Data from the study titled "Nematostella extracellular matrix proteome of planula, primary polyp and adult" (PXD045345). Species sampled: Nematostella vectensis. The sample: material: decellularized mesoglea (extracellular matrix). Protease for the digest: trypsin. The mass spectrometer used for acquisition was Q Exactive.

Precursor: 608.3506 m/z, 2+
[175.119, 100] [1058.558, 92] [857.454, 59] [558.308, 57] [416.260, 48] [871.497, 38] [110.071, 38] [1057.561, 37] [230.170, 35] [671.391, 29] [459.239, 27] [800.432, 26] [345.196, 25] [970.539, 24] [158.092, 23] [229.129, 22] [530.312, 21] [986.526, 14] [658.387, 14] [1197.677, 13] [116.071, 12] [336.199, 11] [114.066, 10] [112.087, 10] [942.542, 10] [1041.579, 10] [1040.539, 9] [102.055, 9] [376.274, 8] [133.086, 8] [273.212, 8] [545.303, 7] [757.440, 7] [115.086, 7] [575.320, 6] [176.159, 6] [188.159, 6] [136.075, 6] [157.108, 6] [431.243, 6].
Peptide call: [TMT6plex]-DNVIEGLAR, 0.99
Modified residues: a TMT 6/10/11-plex tag on the N-terminus; Calculated mass: 1214.6822 Da; Explained intensity: 67%; Order not shown by the fragments: none
Peak labels: E immonium (102.055); R-NH3 immonium (112.087); y(1)-H2O (157.108); y(1)-NH3 (158.092); y(1) (175.119); y(2)-NH3 (229.129); cleaved tag (230.170); b(1) (345.196); y(4) (416.260); a(2) (431.243); b(2) (459.239); a(3) (530.312); y(5) (545.303); b(3) (558.308); y(6) (658.387); b(4) (671.391); b(5) (800.432); b(6) (857.454); y(8) (871.497); a(7) (942.542); b(7) (970.539); b(8) (1041.579)